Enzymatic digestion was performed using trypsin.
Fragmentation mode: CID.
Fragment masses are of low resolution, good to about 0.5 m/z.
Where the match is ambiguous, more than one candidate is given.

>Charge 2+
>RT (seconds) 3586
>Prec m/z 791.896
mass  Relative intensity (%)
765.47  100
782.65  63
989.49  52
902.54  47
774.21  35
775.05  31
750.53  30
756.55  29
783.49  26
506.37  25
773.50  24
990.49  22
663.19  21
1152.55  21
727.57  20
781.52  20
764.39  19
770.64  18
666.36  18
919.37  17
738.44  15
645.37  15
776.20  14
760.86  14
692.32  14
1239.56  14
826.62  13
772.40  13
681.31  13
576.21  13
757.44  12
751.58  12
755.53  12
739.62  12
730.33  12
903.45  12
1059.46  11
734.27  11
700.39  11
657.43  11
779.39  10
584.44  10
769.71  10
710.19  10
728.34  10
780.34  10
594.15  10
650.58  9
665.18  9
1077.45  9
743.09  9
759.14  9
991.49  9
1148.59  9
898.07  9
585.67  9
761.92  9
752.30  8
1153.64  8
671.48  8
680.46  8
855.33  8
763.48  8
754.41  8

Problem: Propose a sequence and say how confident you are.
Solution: GAASGSYSPEGIALFR
Posterior probability: 99%

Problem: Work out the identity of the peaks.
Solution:
precursor-18^2 782.65
y9 989.49
y8 902.54
y4 506.37
y9 iso1 990.49
b8-18 663.19
y10 1152.55
y11 1239.56
b8 681.31
b7-18 576.21
y8 iso1 903.45
b12-18 1059.46
b7 594.15
b12 1077.45
b13 1148.59
y10 iso1 1153.64
y15^2 763.48
y15-18^2 754.41

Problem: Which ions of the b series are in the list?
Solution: b7, b8, b12 and b13.

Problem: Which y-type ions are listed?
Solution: y4, y8, y9, y10, y11 and y15.